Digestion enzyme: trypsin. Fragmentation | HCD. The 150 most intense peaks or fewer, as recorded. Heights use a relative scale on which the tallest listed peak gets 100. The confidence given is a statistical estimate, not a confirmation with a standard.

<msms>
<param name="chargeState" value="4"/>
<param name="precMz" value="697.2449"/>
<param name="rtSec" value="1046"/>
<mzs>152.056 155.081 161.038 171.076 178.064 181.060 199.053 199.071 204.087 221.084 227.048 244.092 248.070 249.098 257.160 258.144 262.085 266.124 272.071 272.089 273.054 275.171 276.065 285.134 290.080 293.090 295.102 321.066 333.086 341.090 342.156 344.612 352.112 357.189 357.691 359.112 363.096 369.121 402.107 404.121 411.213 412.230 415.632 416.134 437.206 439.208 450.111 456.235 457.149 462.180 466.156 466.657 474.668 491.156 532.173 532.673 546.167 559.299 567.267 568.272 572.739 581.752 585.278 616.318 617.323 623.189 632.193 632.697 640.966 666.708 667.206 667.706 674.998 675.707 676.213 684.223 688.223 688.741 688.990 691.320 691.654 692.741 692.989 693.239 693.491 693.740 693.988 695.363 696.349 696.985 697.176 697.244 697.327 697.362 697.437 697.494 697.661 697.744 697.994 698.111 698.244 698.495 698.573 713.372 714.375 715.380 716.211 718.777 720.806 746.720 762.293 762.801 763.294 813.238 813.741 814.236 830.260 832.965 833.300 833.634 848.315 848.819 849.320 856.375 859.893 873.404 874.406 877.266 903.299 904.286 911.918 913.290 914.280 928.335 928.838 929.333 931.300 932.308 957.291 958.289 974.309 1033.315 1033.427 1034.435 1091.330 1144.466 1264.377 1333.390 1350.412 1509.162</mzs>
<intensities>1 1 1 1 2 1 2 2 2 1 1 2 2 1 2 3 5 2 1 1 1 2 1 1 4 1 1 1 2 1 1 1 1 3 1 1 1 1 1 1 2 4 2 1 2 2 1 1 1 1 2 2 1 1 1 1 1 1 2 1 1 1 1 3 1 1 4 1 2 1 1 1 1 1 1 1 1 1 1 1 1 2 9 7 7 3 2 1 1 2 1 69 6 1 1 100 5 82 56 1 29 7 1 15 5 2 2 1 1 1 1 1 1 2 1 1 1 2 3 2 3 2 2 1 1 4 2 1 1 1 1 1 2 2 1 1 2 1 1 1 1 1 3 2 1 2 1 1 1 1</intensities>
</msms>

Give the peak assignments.
275.17 y2 +QK
412.23 y3 +H
559.30 y4 +F
616.32 y5 +G
713.37 y6 +P
357.19 y6++
873.40 y7 +C(+57.02)
437.21 y7++
1033.43 y8 +C(+57.02)
718.78 y11++ +C(+57.02)DQ
762.29 y12++ +S
848.32 y14++ +GD
928.34 y15++ +C(+57.02)
832.97 y20+++
290.08 b2 +C(+57.02)E
450.11 b3 +C(+57.02)
716.21 b5 +EH
830.26 b6 +N
415.63 b6++
931.30 b7 +T
466.16 b7++
1091.33 b8 +C(+57.02)
546.17 b8++
632.19 b10++ +GD
1350.41 b11 +S
675.71 b11++
813.24 b13++ +C(+57.02)D
877.27 b14++ +Q
957.29 b15++ +C(+57.02)
257.16 y2-H2O
258.14 y2-NH3
856.38 y7-NH3
1144.47 y9-NH3
572.74 y9-NH3++
272.07 b2-H2O
913.29 b7-H2O
914.28 b7-NH3
457.15 b7-H2O++
623.19 b10-H2O++
1333.39 b11-NH3
666.71 b11-H2O++
746.72 b12-H2O++
262.09 a2
692.74 precursor-H2O++++
692.99 precursor-NH3++++
697.24 precursor++++
155.08 int. PG
244.09 int. DQ
248.07 int. SC(+57.02)
266.12 int. HQ
276.07 int. C(+57.02)D
285.13 int. FH
321.07 int. C(+57.02)C(+57.02)
333.09 int. C(+57.02)GD
342.16 int. GFH
363.10 int. DSC(+57.02)
404.12 int. C(+57.02)DQ
439.21 int. PGFH
462.18 int. C(+57.02)PGF
491.16 int. SC(+57.02)DQ
567.27 int. PGFHQ
357.69 y6++ isotope
416.13 b6++ isotope
466.66 b7++ isotope
568.27 int. PGFHQ isotope
617.32 y5 isotope
632.70 b10++ isotope
667.21 b11-H2O++ isotope
667.71 b11-H2O++ 2nd isotope
676.21 b11++ isotope
693.24 precursor-NH3++++ isotope
693.49 precursor-NH3++++ 2nd isotope
693.74 precursor-NH3++++ 3rd isotope
714.38 y6 isotope
715.38 y6 2nd isotope
762.80 y12++ isotope
813.74 b13++ isotope
814.24 b13++ 2nd isotope
833.30 y20+++ isotope
833.63 y20+++ 2nd isotope
848.82 y14++ isotope
849.32 y14++ 2nd isotope
874.41 y7 isotope
928.84 y15++ isotope
929.33 y15++ 2nd isotope
932.31 b7 isotope
1034.44 y8 isotope

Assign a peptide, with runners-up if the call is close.
C(+57.02)EC(+57.02)EHNTC(+57.02)GDSC(+57.02)DQC(+57.02)C(+57.02)PGFHQK
Match confidence: 99%
Next best: none close

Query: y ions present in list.
y2, y3, y4, y5, y6, y7, y8, y11, y12, y14, y15 and y20.

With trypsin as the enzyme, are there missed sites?
No missed cleavages.

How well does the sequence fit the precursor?
With a calculated m/z of 697.2448, the error comes to +0.1 ppm.